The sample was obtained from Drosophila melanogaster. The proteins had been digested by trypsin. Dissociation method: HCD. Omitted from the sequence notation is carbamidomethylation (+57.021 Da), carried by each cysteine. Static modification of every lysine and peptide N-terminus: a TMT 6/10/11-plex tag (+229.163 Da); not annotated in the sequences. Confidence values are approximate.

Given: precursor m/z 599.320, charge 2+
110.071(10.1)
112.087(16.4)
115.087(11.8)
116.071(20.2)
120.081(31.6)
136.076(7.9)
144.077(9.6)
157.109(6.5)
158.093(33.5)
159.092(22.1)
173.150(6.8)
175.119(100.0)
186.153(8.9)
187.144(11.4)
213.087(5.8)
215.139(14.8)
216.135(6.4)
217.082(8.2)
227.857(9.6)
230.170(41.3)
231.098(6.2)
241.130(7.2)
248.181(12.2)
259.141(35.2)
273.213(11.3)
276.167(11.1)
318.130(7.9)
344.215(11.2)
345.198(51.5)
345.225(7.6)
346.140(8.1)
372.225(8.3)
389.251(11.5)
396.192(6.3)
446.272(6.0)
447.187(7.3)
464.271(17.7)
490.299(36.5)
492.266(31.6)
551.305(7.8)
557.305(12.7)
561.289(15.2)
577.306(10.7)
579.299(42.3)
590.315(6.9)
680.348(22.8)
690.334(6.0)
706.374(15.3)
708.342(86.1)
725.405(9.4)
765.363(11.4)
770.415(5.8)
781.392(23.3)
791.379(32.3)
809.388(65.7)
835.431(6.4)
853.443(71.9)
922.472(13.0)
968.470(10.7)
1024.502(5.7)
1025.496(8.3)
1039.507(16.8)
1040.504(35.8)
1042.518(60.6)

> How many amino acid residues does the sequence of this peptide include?
8 amino acid residues.

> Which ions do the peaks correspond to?
175.119,y1
276.167,y2
389.251,y3
490.299,y4
706.374,y6
853.443,y7
345.198,b1
492.266,b2
579.299,b3
708.342,b4
809.388,b5
922.472,b6
157.109,y1-H2O
158.093,y1-NH3
259.141,y2-NH3
372.225,y3-NH3
835.431,y7-H2O
561.289,b3-H2O
690.334,b4-H2O
791.379,b5-H2O
464.271,a2
551.305,a3
680.348,a4
781.392,a5
590.315,precursor-H2O^2+
187.144,int(TL-CO)
213.087,int(ET-H2O)
215.139,int(TL)
217.082,int(SE)
231.098,int(ET)
318.130,int(SET)
112.087,Imm-R-NH3
120.081,Imm-F
230.170,intact tag

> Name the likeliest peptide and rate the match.
DFSETLTR [0.99]

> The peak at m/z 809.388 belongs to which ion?
The ion at m/z 809.388 is b5, corresponding to the first 5 residues (DFSET), charge 1+.

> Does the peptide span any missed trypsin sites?
Missed cleavages: none.

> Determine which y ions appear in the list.
y1, y2, y3, y4, y6 and y7.

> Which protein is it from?
Endoplasmic reticulum chaperone BiP (Hsc70-3, P29844), residues 317 to 324.